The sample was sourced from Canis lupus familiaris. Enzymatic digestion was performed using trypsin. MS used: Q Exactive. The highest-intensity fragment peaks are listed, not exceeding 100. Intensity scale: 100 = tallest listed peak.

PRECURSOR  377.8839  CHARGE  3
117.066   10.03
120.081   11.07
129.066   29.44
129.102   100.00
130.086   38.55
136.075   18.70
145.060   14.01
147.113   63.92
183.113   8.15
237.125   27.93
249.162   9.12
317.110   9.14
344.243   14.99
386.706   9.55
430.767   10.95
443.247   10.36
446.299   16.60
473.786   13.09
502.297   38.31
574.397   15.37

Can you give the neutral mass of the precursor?
The neutral mass is 1130.630 Da, from (m/z − 1.00728) × 3.

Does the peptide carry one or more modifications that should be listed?
No, none.

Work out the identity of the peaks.
147.113 = y1 +K; 446.299 = y4 +VTV; 574.397 = y5 +K; 344.243 = y6^2+ +L; 473.786 = y9^2+ +SGD; 502.297 = y10^2+ +G; 129.066 = b2 +GA; 129.102 = y1-H2O; 130.086 = y1-NH3; 117.066 = int(GS-CO); 145.060 = int(GS); 317.110 = int(GSGD)

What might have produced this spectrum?
GAGSGDLKVTVK
Estimated probability: 0.99

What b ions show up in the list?
b2.

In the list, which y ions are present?
y1, y4, y5, y6, y9 and y10.